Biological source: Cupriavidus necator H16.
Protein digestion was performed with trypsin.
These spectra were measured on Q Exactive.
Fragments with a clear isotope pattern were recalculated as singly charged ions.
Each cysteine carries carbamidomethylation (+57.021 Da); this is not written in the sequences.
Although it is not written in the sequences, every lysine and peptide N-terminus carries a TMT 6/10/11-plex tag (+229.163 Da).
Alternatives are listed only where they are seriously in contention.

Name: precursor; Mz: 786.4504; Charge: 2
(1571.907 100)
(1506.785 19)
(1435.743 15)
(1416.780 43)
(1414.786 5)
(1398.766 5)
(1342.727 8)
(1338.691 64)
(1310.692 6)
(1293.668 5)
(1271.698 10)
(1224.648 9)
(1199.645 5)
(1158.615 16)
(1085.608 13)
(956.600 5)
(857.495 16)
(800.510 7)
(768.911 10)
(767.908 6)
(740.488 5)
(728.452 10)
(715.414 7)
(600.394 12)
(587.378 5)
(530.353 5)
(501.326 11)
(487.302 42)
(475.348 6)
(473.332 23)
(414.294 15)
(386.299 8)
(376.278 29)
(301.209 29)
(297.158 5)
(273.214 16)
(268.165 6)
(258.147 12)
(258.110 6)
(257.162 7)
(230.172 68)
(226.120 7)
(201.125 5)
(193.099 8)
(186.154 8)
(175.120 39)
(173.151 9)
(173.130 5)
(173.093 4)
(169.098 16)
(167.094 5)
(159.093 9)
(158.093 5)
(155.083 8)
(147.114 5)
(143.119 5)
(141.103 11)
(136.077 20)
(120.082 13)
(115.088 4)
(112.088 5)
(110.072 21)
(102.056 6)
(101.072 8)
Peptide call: AISVQEIDNVVR
Posterior probability: 0.99
PTMs: only the fixed ones | Precursor error: -1.2 ppm | Intensity explained: 51% | From protein: Periplasmic chaperone PpiD (H16_A1499, Q0KBJ0) | Location: 49-60 | Protein's organism: Cupriavidus necator | Precursor neutral mass: 1570.886 Da
What each peak is: 101.072 -> imm. Q | 102.056 -> imm. E | 112.088 -> imm. R-NH3 | 158.093 -> y1-NH3 | 175.120 -> y1 | 230.172 -> intact tag | 257.162 -> y2-NH3 | 273.214 -> a1 | 301.209 -> b1 | 386.299 -> a2 | 414.294 -> b2 | 473.332 -> a3 | 487.302 -> y4 | 501.326 -> b3 | 600.394 -> b4 | 715.414 -> y6 | 728.452 -> b5 | 857.495 -> b6 | 1085.608 -> b8 | 1158.615 -> y10 | 1199.645 -> b9 | 1271.698 -> y11 | 1571.907 -> p